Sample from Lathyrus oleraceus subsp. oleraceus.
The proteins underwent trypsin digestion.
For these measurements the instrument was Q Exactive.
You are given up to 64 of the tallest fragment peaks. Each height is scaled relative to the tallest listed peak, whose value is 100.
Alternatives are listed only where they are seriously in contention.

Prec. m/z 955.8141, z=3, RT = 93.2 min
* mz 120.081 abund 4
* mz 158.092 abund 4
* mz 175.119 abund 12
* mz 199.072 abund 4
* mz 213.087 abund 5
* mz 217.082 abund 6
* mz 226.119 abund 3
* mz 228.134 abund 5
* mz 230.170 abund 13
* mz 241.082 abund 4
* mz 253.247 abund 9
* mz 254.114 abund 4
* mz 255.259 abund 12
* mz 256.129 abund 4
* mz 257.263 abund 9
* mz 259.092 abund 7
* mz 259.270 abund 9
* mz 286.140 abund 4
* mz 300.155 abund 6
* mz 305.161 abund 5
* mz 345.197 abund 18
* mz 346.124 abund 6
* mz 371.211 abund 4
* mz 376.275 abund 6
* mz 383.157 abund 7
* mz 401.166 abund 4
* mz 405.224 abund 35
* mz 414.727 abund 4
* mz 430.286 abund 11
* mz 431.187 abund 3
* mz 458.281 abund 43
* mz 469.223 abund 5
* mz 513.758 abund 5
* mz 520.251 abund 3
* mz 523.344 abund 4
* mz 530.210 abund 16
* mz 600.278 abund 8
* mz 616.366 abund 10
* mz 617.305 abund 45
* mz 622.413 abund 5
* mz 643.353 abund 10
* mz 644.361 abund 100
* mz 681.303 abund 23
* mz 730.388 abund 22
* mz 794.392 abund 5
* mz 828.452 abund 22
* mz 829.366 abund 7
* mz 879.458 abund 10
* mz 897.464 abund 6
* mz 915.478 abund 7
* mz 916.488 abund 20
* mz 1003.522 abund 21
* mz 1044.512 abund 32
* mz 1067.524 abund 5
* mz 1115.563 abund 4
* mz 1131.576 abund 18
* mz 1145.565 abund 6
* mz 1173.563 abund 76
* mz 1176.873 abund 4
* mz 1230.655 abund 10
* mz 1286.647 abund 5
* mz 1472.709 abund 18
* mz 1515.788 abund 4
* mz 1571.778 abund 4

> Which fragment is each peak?
Imm-F (120.081), y1-NH3 (158.092), y1 (175.119), internal-SE-H2O (199.072), internal-PD (213.087), internal-SE (217.082), internal-VQ (228.134), whole tag (230.170), internal-EE-H2O (241.082), internal-EE (259.092), internal-ADV (286.140), internal-IAD (300.155), y2-NH3 (305.161), b1 (345.197), internal-SEE (346.124), internal-PSSE (401.166), y3-CH4SO (405.224), a2 (430.286), b2 (458.281), y3 (469.223), y4-CH4SO (520.251), internal-PSSEE (530.210), a3 (616.366), y5-CH4SO (617.305), b3 (644.361), y5 (681.303), y6-CH4SO (730.388), y6 (794.392), b5 (828.452), b6-H2O (897.464), b6 (915.478), y8-CH4SO (916.488), y9-CH4SO (1003.522), b7 (1044.512), y9 (1067.524), y10-CH4SO (1131.576), a8 (1145.565), b8 (1173.563), y11-CH4SO (1230.655), b9 (1286.647), b11 (1472.709), y14-CH4SO (1515.788), b12 (1571.778)

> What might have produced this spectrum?
1. [TMT6plex]-DIWPSSEEIADVVQSSVLPDM[Oxidation]FR (confidence 0.99)

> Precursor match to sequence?
Calc. m/z 955.8108, error +3.5 ppm.

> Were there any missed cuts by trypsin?
No site was missed.

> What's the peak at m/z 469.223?
Assignment for m/z 469.223: y3, i.e. the last 3 residues (MFR), charge 1+.

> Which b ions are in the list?
b1, b2, b3, b5, b6, b7, b8, b9, b11 and b12.